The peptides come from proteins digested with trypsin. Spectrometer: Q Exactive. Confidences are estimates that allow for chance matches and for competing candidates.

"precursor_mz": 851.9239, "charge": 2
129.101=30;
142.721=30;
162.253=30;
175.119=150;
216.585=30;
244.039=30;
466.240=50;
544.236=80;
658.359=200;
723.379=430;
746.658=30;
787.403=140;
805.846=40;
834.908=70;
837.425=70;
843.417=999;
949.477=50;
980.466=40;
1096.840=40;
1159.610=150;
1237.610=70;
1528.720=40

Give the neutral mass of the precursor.
1701.833 Da; that is (m/z − 1.00728) times 2.

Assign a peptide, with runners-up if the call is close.
EEERPLPEKEYQR
Match probability: 0.99
Other candidates: none in contention

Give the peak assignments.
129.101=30 n/a;
142.721=30 n/a;
162.253=30 n/a;
175.119=150 y1;
216.585=30 n/a;
244.039=30 n/a;
466.240=50 y3;
544.236=80 b4;
658.359=200 y10(2+);
723.379=430 y5;
746.658=30 n/a;
787.403=140 y12(2+);
805.846=40 n/a;
834.908=70 n/a;
837.425=70 n/a;
843.417=999 precursor-NH3(2+);
949.477=50 y7;
980.466=40 b8;
1096.840=40 n/a;
1159.610=150 y9;
1237.610=70 b10;
1528.720=40 b12

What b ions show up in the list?
b4, b8, b10 and b12.

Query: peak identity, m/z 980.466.
m/z 980.466 is due to b8, that is, the first 8 residues (EEERPLPE), charge 1+.